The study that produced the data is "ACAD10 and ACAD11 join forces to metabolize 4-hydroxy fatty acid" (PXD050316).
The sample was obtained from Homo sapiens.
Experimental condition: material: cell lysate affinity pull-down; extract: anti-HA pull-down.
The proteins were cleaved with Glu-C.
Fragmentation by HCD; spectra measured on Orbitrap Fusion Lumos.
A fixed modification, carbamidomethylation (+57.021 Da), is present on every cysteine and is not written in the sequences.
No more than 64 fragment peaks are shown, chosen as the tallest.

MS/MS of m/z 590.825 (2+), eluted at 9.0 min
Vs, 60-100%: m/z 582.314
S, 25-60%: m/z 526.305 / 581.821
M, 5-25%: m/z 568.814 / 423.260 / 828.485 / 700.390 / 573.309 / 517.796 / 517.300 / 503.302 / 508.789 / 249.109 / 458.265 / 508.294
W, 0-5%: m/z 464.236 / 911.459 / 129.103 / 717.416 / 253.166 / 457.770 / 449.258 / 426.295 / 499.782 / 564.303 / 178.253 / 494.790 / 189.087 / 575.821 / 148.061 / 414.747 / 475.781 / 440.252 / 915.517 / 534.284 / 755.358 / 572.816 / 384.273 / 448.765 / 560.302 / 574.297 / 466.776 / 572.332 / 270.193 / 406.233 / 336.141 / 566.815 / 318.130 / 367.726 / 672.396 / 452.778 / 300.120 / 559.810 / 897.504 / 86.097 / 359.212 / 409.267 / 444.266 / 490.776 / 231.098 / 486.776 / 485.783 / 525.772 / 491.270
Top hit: IRRYQKSTE
P(correct): 0.99
Formula: C50H85N17O16
Backbone bonds with an ion: 7 of 8
Measured neutral mass: 1179.635 Da
Residues whose order the peaks leave open: Y4-Q5
Assigned peaks:
y1: 148.061
y2: 249.109
y3: 336.141
y4: 464.236
y6: 755.358
y7: 911.459
y8++: 534.284
b2: 270.193
b3: 426.295
b5: 717.416
b5++: 359.212
b6++: 423.260
b7++: 466.776
b8++: 517.300
y2-H2O: 231.098
y3-H2O: 318.130
y8-NH3++: 525.772
b2-NH3: 253.166
b3-NH3: 409.267
b4-NH3: 572.332
b5-NH3: 700.390
b6-NH3: 828.485
b6-NH3++: 414.747
b7-NH3: 915.517
b7-H2O++: 457.770
b7-NH3++: 458.265
b8-H2O++: 508.294
b8-NH3++: 508.789
prec-H2O++: 581.821
prec-NH3++: 582.314
int ST: 189.087
immonium L/I: 86.097